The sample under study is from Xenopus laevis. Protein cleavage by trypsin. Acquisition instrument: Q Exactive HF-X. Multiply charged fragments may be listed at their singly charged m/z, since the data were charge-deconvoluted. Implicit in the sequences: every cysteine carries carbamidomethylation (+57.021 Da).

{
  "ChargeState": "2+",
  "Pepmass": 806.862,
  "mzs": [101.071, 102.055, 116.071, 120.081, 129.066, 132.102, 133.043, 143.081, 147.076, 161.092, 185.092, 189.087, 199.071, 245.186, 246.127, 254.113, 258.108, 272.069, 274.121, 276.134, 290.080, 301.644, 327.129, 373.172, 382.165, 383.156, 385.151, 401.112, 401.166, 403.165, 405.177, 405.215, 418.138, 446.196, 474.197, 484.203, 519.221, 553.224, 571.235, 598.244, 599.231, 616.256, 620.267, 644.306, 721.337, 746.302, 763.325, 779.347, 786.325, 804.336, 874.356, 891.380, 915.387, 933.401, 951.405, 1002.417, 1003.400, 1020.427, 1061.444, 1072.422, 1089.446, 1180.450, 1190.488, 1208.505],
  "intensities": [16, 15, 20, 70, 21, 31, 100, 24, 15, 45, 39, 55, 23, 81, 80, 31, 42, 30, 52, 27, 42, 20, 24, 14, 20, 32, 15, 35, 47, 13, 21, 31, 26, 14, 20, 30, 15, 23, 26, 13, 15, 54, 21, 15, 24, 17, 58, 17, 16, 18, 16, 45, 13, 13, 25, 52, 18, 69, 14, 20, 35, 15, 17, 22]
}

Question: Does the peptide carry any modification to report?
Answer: None.

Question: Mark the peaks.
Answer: 101.07 (immonium Q) | 102.06 (immonium E) | 120.08 (immonium F) | 132.10 (y1) | 133.04 (immonium C(cam)) | 161.09 (a2) | 189.09 (b2) | 245.19 (y2) | 373.17 (b4) | 385.15 (internal ECL-H2O) | 401.17 (internal PSSE) | 403.17 (internal ECL) | 405.18 (internal FQE) | 405.22 (y3) | 418.14 (internal QEC) | 519.22 (internal NFQE) | 571.24 (b6-H2O) | 616.26 (internal PSSETN) | 644.31 (y5-H2O) | 786.33 (b8-H2O) | 804.34 (b8) | 933.40 (b9-H2O) | 951.41 (b9) | 1061.44 (b10-H2O) | 1190.49 (b11-H2O) | 1208.51 (b11)

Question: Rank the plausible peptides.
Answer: STPSSETNFQECLL
Posterior probability: 0.99

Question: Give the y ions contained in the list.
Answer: y1, y2 and y3.

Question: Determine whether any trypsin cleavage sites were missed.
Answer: Zero missed sites.